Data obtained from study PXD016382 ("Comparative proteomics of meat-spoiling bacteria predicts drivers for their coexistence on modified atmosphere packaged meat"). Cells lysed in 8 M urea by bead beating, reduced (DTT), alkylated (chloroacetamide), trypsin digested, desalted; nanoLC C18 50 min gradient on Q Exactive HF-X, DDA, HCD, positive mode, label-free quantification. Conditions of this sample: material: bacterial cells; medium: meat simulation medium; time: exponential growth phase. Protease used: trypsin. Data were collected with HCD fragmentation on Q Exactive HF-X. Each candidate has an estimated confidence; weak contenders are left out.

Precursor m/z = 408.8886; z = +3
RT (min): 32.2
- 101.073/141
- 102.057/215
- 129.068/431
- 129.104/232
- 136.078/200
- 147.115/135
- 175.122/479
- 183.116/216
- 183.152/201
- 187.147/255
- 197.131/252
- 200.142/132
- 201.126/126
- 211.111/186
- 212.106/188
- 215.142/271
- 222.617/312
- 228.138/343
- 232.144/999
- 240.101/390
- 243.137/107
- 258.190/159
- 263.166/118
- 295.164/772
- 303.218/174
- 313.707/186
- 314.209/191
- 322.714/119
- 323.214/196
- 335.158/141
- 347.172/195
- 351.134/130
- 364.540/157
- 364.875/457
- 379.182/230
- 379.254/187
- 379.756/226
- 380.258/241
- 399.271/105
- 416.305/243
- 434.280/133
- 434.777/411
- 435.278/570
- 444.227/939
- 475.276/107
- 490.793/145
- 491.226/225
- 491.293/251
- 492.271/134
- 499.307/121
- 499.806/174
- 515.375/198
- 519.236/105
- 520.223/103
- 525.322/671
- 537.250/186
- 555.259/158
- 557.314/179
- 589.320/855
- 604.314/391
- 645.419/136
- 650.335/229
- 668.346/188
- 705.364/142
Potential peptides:
#1 QHSTTILPDGR | confident, 99%
Modified residues: none | Elemental formula: C51H85N17O18 | Calculated mass: 1223.6258 Da | Bond coverage: 6 of 10 | Precursor neutral mass: 1223.644 Da
Marked peaks: 232.144 y2; 444.227 y4; 175.122 y1; 222.617 y4^2+; 650.335 b6-H2O; 347.172 y3; 668.346 b6; 537.250 b5-H2O; 557.314 y5; 555.259 b5; 101.073 a1